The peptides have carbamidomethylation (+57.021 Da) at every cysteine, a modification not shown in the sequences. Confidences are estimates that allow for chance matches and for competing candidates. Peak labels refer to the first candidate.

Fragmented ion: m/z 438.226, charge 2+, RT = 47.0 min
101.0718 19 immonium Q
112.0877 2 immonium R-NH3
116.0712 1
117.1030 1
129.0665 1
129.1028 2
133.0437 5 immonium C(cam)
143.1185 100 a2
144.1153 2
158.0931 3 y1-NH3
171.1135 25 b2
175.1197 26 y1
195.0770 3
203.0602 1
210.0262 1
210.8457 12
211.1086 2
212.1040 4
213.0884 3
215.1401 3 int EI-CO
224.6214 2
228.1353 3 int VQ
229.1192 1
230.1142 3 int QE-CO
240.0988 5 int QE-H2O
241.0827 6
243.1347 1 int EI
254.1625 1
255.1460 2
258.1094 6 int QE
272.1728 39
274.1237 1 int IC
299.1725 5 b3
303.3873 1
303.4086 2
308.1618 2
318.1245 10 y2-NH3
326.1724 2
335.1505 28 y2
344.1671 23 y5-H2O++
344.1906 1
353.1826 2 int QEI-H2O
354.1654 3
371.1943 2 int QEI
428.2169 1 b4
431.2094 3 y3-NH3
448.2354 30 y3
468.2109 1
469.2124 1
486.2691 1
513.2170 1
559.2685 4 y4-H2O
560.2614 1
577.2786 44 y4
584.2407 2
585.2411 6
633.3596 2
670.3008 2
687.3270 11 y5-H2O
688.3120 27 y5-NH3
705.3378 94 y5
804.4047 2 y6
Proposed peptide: AVQEICR 0.99
Elemental formula: C35H62N12O12S
Monoisotopic mass: 874.4331 Da
Share of listed intensity explained: 81%
Cleavages seen: 6 of 6
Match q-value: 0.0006
Measured neutral mass: 874.437 Da
Order taken from the database: none

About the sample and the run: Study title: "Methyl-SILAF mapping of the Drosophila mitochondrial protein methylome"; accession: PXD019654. organism=Drosophila melanogaster. The enzyme used for digestion was trypsin. Fragmentation | HCD.